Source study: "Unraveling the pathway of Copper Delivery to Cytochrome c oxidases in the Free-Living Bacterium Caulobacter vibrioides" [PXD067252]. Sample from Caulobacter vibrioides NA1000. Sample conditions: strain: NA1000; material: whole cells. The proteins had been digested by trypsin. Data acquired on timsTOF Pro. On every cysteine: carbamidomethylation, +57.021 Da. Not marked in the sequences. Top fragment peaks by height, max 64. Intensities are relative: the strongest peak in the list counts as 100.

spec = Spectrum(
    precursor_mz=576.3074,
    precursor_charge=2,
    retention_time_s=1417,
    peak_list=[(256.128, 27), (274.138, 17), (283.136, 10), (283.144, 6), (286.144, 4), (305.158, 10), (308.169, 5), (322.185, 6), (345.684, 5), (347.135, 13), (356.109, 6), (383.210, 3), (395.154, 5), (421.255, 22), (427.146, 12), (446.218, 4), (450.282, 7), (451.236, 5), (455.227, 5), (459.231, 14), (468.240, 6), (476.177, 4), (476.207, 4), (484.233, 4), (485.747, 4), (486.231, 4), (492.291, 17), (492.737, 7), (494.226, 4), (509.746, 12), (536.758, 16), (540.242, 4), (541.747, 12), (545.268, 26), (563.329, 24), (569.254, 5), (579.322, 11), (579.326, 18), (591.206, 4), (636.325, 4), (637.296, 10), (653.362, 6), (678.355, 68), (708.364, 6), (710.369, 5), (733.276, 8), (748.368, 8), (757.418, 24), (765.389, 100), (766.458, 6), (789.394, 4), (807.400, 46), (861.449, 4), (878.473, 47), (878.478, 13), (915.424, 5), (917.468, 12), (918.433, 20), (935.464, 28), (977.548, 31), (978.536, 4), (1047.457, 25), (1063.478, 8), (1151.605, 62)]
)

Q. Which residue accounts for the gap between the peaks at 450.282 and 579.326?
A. The spacing comes out at 129.044. That corresponds to glutamate (E), residue mass 129.043.

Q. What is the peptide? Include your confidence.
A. {"SSVIGEEFRK": 0.99}

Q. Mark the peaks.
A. y6+ 765.389; parent+ 1151.605; y7+ 878.473; y8+ 977.548; b3-H2O+ 256.128; y4+ 579.326; b3+ 274.138; y6-NH3+ 748.368; y3+ 450.282; y5+ 708.364; y5-H2O++ 345.684; y7-NH3+ 861.449
Probably co-isolated: AM[Oxidation]QEDAAVFR, charge 2, m/z 577.27; its peaks: y2+ 322.185; y3+ 421.255; y4+ 492.291; y5+ 563.329; b5+ 591.206; y6+ 678.355; y7+ 807.400; y8+ 935.464